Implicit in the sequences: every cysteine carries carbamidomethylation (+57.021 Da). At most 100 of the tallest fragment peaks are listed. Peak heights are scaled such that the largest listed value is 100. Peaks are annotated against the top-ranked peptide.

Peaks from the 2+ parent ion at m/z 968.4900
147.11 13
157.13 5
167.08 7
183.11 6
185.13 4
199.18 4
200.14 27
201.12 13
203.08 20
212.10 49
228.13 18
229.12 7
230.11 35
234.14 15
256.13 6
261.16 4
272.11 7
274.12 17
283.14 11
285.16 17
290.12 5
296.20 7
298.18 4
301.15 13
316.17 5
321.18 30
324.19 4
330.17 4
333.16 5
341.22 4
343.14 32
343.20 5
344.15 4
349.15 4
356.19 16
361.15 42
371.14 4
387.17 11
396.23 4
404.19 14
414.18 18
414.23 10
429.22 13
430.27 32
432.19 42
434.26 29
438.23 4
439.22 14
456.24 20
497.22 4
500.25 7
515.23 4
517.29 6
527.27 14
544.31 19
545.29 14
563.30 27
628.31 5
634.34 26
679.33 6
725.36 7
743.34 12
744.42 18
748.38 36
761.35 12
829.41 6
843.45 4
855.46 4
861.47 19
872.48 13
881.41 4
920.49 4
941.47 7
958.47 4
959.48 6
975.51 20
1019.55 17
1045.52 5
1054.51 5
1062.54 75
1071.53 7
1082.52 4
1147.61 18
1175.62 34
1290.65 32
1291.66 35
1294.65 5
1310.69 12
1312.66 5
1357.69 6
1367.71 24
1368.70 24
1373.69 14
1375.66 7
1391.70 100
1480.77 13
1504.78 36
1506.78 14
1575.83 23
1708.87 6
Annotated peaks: 1391.70 [y13+], 1062.54 [y10+], 212.10 [b3-H2O+], 432.19 [b5+], 361.15 [b4+], 748.38 [y7+], 1504.78 [y14+], 230.11 [b3+], 1175.62 [y11+], 343.14 [b4-H2O+], 1290.65 [y12+], 321.18 [y3+], 434.26 [y4+], 563.30 [y5+], 634.34 [y6+], 1575.83 [y15+], 203.08 [internal-AM], 975.51 [y9+], 861.47 [y8+], 414.18 [b5-H2O+], 274.12 [internal-AMA], 234.14 [y2+], 404.19 [a5+], 545.29 [y5-H2O+], 527.27 [b6-H2O+], 1373.69 [b14+], 201.12 [internal-IS], 147.11 [y1+], 761.35 [b8+], 743.34 [b8-H2O+], 229.12 [internal-DI], 272.11 [internal-SAM-H2O], 183.11 [internal-IS-H2O], 959.48 [precursor-H2O++], 333.16 [a4+], 628.31 [b7-H2O+], 157.13 [internal-AI-CO], 290.12 [internal-SAM], 1045.52 [y10-NH3+], 316.17 [internal-MAI], 330.17 [internal-ITD], 185.13 [internal-AI], 843.45 [y8-H2O+]
Peptide candidates:
1. ASAMAITDISNLNAELSSK | 0.99
Modified residues: none
Calculated monoisotopic mass: 1934.9619 Da
Precursor mass error: +1.8 ppm
Share of listed intensity explained: 62%
Bond coverage: 16 of 18
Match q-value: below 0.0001
From protein: Cell wall surface anchor family protein (Bd2740, Q6MJN2)
Position in protein: 260-278
Organism: Bdellovibrio bacteriovorus
Measured neutral mass: 1934.965 Da
Probable co-eluting peptide: QVLDLGYQFQSINPSVK [z=2] - 228.13 [b2+], 341.22 [b3+], 430.27 [y4+], 544.31 [y5+], 744.42 [y7+], 872.48 [y8+], 1019.55 [y9+], 1147.61 [y10+], 1480.77 [y13+]

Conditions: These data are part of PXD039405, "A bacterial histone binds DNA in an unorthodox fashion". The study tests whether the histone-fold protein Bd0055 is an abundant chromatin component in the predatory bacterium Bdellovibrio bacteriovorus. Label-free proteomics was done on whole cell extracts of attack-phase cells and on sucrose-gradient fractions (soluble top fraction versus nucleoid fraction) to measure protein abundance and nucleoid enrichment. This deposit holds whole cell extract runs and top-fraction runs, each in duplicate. Recorded for this sample: organism: Bdellovibrio bacteriovorus; material: cells; extract: whole cell extract; method: Q Exactive, HCD, 120 min gradient. The proteins had been digested by trypsin. Peptide fragmentation: HCD.